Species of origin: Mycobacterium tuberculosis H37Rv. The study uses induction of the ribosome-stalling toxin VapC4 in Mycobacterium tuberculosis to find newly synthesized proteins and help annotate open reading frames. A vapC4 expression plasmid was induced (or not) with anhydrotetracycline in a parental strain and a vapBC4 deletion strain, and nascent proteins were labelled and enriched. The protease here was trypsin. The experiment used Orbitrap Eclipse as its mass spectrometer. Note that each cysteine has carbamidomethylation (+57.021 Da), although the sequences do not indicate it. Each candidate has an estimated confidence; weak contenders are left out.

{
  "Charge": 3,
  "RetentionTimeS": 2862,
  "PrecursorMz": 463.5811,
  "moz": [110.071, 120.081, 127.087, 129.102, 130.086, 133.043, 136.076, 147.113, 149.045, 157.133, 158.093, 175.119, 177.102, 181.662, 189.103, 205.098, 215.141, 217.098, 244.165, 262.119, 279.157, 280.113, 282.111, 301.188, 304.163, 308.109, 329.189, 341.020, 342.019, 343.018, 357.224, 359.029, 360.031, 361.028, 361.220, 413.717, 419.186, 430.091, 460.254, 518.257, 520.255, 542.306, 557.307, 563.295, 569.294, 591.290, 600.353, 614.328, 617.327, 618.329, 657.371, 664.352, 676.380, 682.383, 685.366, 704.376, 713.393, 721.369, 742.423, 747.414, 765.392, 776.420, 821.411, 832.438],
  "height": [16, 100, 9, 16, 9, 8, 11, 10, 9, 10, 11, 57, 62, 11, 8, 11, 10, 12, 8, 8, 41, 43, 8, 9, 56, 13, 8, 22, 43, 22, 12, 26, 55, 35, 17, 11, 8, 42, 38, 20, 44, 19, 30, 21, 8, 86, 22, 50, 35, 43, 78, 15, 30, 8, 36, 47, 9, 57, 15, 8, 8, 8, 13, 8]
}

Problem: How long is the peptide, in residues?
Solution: The peptide has 13 residues.

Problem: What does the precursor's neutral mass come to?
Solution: M = (m/z − 1.00728) × 3 = 1387.721 Da.

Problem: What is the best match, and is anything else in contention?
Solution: RYAEALAGPGVER
Certainty: very high

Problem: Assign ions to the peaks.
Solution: 591.290 b5; 175.119 y1; 304.163 y2; 614.328 y6; 704.376 b6; 520.255 b4; 279.157 y5^2; 460.254 y4; 685.366 y7; 557.307 y5; 676.380 a6; 563.295 a5; 158.093 y1-NH3; 136.076 Y immonium; 832.438 b8
Probably co-isolated: GFGGM(ox)VSVR, 2+, precursor 463.23. Ions: 205.098 b2; 262.119 b3; 361.220 y3; 664.352 y6; 721.369 y7